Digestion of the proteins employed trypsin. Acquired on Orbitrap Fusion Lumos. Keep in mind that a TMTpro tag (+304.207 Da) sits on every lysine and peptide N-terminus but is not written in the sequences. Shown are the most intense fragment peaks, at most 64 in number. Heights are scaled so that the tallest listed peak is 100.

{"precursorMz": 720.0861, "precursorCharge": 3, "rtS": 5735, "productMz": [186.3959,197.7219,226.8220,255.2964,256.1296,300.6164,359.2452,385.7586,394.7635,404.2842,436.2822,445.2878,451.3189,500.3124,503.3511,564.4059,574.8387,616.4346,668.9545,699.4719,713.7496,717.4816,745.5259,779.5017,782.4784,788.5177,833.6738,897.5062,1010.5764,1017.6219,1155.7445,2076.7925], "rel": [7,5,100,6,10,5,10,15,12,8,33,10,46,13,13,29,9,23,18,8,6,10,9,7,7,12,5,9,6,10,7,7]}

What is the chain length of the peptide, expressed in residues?
14 residues long.

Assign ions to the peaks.
451.3189 -> y1 | 564.4059 -> y2 | 782.4784 -> y4 | 897.5062 -> y5 | 1010.5764 -> y6 | 404.2842 -> b1 | 503.3511 -> b2 | 616.4346 -> b3 | 717.4816 -> b4 | 788.5177 -> b5 | 1017.6219 -> b7 | 699.4719 -> b4-H2O

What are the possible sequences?
VVITATQMLDSMIK, 0.99

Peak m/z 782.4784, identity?
The peak at m/z 782.4784 is the ion y4, which here means the last 4 residues (SMIK), charge 1+.

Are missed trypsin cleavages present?
No missed sites.

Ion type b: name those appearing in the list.
b1, b2, b3, b4, b5 and b7.

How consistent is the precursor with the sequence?
The m/z calculates to 720.0872, so the error is -1.6 ppm.